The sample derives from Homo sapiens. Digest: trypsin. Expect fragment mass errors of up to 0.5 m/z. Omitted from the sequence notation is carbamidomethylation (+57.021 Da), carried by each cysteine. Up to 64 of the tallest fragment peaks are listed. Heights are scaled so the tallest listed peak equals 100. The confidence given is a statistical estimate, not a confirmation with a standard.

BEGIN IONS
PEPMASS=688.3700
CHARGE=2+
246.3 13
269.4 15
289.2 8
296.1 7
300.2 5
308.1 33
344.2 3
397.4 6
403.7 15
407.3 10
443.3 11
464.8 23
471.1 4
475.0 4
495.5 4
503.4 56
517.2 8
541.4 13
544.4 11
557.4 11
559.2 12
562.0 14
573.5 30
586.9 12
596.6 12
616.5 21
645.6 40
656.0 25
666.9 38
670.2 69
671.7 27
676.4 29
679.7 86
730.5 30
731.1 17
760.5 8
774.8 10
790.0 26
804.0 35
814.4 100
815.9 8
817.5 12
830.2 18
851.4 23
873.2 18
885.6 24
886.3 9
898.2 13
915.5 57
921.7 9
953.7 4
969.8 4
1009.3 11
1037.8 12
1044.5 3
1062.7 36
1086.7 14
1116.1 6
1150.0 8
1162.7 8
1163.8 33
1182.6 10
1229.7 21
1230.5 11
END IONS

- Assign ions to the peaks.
  296.1 b3-H2O | 407.3 y3 | 443.3 b4-H2O | 544.4 b5-H2O | 679.7 parent-H2O(2+) | 814.4 y6 | 915.5 y7 | 969.8 b8 | 1044.5 y8-H2O | 1062.7 y8 | 1163.8 y9 | 1229.7 b10

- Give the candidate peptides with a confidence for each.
  1. IVTFTPFYM[Oxidation]IK: almost certain, 99%

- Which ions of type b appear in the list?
  b8 and b10.